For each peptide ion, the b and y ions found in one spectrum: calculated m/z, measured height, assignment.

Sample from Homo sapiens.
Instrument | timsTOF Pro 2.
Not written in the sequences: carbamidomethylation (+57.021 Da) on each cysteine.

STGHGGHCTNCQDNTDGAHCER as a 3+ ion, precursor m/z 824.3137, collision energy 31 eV
871.816   100 b16++
530.217   98 y9++
440.189   54 b5+
422.672   44 y7++
649.243   37 b12++
634.269   35 b7+
383.167   11 b4+
1044.887   11 y18++

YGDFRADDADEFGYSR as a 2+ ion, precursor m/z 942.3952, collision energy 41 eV
629.304   100 y5+
825.353   90 b7+
1059.438   59 y9+
1459.576   57 b13+
873.374   51 y7+
944.411   51 y8+
758.347   46 y6+
482.236   28 y4+
940.380   15 b8+
1126.444   13 b10+

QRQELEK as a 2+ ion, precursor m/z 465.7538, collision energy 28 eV
542.268   100 b4+
655.352   37 b5+
285.167   35 b2+
413.226   33 b3+
276.155   27 y2+
784.395   14 b6+

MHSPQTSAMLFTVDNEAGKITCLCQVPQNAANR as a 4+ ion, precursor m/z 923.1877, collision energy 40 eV
770.390   100 y7+
950.978   66 y17++
420.687   53 b8++
1130.541   53 b21++
895.398   50 b16++
289.162   47 y2+
869.459   45 y8+
385.699   39 y7++
545.279   36 y5+
542.749   35 b10++
1023.475   33 b19++
1157.548   33 y10+
930.916   30 b17++
581.250   30 b5+
1332.608   30 b12+
971.407   25 b9+
997.517   25 y9+
773.855   25 b14++
486.207   24 b9++
1080.017   24 b20++
1130.034   24 y20++
356.139   22 b3+
435.233   20 y8++
1072.520   19 y19++
959.427   17 b18++
1644.794   17 y14+
1015.499   16 y18++
886.948   16 y15++
1084.491   16 b10+
1573.232   16 b28++
1460.677   15 b26++
666.807   14 b12++
1303.626   12 y23++
1461.207   7 y26++
1546.703   7 b14+
1210.556   7 b22++
1231.560   7 b11+
1411.142   7 b25++
616.284   6 b11++
1179.568   6 y21++
1431.676   6 b13+

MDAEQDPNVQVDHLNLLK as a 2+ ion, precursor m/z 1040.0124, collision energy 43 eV
852.494   100 y7+
1389.785   81 y12+
1079.621   73 y9+
600.408   61 y5+
1504.812   47 y13+
1292.732   35 y11+
575.213   32 b5+
737.467   30 y6+
447.154   28 b4+
690.240   15 b6+

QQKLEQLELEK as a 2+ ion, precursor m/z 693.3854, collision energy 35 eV
518.282   100 y4+
389.239   95 y3+
631.366   95 y5+
1001.551   60 y8+
1239.658   55 b10+
888.467   25 y7+
1129.646   25 y9+

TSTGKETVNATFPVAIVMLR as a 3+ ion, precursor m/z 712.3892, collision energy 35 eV
449.781   100 y8++
898.554   95 y8+
1017.556   56 y19++
631.396   52 y5+
518.312   50 y4+
801.502   50 y7+
1146.670   46 y10+
804.410   45 b8+
604.294   44 b6+
523.315   43 y9++
545.772   38 b11++
419.243   33 y3+
1237.606   33 b12+
288.203   31 y2+
459.730   24 b9++
702.433   23 y6+
989.490   20 b10+
1045.623   18 y9+
347.156   17 b4+
495.249   16 b10++
1090.537   16 b11+
705.341   13 b7+

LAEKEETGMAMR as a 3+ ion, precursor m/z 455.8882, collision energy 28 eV
565.258   100 y5+
508.237   94 y4+
571.309   74 b5+
306.159   72 y2+
795.349   54 y7+
377.197   49 y3+
700.351   49 b6+
666.306   43 y6+
526.747   39 y9++
591.268   34 y10++
626.787   26 y11++
801.399   17 b7+
924.391   9 y8+
1052.486   8 y9+

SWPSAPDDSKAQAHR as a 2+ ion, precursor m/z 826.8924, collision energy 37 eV
529.241   100 b5+
1341.607   100 b13+
710.406   85 y6+
1124.544   69 y10+
511.274   65 y4+
1379.666   63 y13+
912.465   42 y8+
582.311   40 y5+
1282.613   31 y12+
383.215   28 y3+
1195.581   18 y11+
458.203   17 b4+
797.438   17 y7+

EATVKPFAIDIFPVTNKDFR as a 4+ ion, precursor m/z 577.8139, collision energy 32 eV
780.400   100 y6+
322.187   64 y2+
488.764   43 y8++
1054.581   34 y18++
676.354   32 y11++
679.352   28 y5+
976.521   27 y8+
565.309   23 y4+
1351.700   22 y11+
437.214   17 y3+
562.298   17 y9++
879.468   15 y7+
1123.589   14 y9+
401.203   13 b4+
844.456   13 b8+
872.469   7 b16++

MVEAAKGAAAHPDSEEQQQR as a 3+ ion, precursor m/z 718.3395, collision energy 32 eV
558.749   100 y9++
961.951   89 y18++
762.345   84 y14++
431.196   58 b4+
1253.551   56 y10+
519.263   55 b11++
904.412   54 y7+
502.233   50 b5+
630.328   38 b6+
625.303   32 b13++
431.236   24 y3+
1037.520   21 b11+
1116.492   13 y9+
1011.485   11 y19++
826.393   10 y15++
829.424   10 b9+

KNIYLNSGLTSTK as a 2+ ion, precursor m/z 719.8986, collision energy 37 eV
807.421   100 y8+
436.240   53 y4+
1310.695   45 y12+
693.378   25 y7+
920.505   15 y9+
1083.568   13 y10+
1196.652   12 y11+

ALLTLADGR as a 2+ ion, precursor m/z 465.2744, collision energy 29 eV
632.336   100 y6+
531.289   54 y5+
745.420   41 y7+
418.204   32 y4+
175.119   32 y1+
232.140   26 y2+
347.167   9 y3+
298.213   7 b3+
399.260   6 b4+
858.504   5 y8+

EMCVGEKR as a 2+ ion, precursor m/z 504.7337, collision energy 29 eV
588.346   100 y5+
421.121   44 b3+
489.278   42 y4+
303.214   33 y2+
748.377   33 y6+
432.257   20 y3+